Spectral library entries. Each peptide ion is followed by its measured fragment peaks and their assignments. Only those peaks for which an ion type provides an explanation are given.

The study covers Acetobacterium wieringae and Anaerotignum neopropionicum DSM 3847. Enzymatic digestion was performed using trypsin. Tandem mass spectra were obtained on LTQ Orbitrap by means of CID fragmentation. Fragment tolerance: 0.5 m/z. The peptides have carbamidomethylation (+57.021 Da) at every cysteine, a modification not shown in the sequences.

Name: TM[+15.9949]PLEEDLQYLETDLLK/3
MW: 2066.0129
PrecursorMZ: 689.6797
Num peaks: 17
249.20 12 b2
488.47 27 y4
498.00 17 y8²⁺
560.21 9 a5
561.80 16 y9²⁺
588.23 22 b5
589.51 28 y5
675.21 100 b11²⁺
718.63 68 y6
790.28 37 b13²⁺
831.55 72 y7
838.93 13 b14-H2O²⁺
904.33 71 b15²⁺
910.01 24 y15²⁺
945.40 24 b8
952.09 12 b16-H2O²⁺
994.45 48 y8
P(correct): 0.99